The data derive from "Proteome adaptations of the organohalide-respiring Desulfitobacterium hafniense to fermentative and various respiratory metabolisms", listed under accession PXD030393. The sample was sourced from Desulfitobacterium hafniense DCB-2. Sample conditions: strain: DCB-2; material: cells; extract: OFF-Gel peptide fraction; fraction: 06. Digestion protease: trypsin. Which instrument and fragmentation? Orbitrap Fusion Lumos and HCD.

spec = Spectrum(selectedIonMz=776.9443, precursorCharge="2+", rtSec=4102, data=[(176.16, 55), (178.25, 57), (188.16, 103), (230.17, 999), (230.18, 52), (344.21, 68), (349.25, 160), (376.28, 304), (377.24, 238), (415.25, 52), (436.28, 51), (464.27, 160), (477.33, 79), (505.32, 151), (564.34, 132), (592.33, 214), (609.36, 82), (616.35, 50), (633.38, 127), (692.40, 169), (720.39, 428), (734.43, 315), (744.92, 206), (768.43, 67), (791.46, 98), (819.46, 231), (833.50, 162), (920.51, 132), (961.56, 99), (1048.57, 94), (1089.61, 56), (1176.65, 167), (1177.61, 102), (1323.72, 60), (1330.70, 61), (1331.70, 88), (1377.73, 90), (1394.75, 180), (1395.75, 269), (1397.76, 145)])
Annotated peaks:
376.28  y1 +K(tmt)
505.32  y2 +E
633.38  y3 +Q
734.43  y4 +T
833.50  y5 +V
961.56  y6 +Q
1089.61  y7 +Q
1176.65  y8 +S
377.24  b1 +(tmt)-F
464.27  b2 +S
592.33  b3 +Q
720.39  b4 +Q
819.46  b5 +V
920.51  b6 +T
1048.57  b7 +Q
1177.61  b8 +E
616.35  y3-NH3
349.25  a1
436.28  a2
564.34  a3
692.40  a4
791.46  a5
768.43  p-NH3(2+)
230.17  intact tag
Sequence: (tmt)-FSQQVTQEK(tmt) [99%]
PTMs: a TMT 6/10/11-plex tag on the N-terminus and a TMT 6/10/11-plex tag on K9
Chemical formula: C63[13C]8H115N15[15N]2O21
Bonds covered: 8 of 8
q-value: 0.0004
Protein match: Multifunctional fusion protein (secD, B8FQU8)
Taxon: Desulfitobacterium hafniense
Neutral mass: 1551.874 Da
Order not fixed by the main ion series: none